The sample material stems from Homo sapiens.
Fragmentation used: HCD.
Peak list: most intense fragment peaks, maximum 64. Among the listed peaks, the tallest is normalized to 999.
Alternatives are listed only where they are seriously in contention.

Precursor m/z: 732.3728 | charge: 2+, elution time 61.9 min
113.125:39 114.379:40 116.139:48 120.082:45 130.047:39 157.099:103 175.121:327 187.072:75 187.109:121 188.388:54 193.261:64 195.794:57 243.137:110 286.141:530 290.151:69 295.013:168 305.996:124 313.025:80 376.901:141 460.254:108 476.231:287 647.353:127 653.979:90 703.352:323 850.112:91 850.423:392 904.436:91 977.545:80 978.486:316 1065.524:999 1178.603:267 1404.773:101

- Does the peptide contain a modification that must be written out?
  No, none.

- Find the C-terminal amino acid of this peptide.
  It is arginine (R).

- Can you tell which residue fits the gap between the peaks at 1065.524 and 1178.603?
  The observed gap, 113.079, agrees with the residue mass of leucine or isoleucine (L/I), 113.084.

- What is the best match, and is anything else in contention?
    VGELSQFNIWDR (confident, 99%)

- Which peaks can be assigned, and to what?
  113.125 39 ?
114.379 40 ?
116.139 48 ?
120.082 45 immonium F
130.047 39 ?
157.099 103 b(2)
175.121 327 y(1)
187.072 75 int(GE)
187.109 121 ?
188.388 54 ?
193.261 64 ?
195.794 57 ?
243.137 110 int(EL)
286.141 530 b(3)
290.151 69 y(2)
295.013 168 ?
305.996 124 ?
313.025 80 ?
376.901 141 ?
460.254 108 ?
476.231 287 y(3)
647.353 127 ?
653.979 90 ?
703.352 323 y(5)
850.112 91 ?
850.423 392 y(6)
904.436 91 ?
977.545 80 ?
978.486 316 y(7)
1065.524 999 y(8)
1178.603 267 y(9)
1404.773 101 ?

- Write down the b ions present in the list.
  b2 and b3.

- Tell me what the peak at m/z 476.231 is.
  Identity of m/z 476.231: y(3) - the last 3 residues (WDR), charge 1+.

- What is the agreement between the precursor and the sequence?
  Theoretical m/z 732.3675; mass error +7.2 ppm.